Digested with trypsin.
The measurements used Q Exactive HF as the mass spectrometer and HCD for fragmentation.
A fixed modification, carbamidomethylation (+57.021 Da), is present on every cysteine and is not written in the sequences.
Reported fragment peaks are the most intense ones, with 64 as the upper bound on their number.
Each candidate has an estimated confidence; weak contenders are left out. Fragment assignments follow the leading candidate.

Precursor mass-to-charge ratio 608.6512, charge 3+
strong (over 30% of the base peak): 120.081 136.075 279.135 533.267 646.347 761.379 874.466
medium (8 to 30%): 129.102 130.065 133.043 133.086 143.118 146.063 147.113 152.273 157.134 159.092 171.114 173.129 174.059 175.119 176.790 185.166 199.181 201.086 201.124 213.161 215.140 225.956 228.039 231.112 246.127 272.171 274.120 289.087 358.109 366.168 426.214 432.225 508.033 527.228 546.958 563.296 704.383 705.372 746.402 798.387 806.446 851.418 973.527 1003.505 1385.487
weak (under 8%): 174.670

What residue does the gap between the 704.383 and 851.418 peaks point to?
It works out to 147.035, which fits methionine (M) with oxidation (residue mass 147.035).

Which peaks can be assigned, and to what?
y1 = 175.119, y3 = 432.225, y4 = 533.267, y5 = 646.347, y6 = 761.379, y7 = 874.466, y8 = 973.527, b2 = 274.120, b6 = 704.383, b7 = 851.418, a1 = 133.043, a2 = 246.127, immonium F = 120.081

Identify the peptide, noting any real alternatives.
CLFGLLM[Oxidation]VIDITQER - 99%

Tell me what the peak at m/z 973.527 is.
The identity of the m/z 973.527 peak is y8: the last 8 residues (VIDITQER), charge 1+.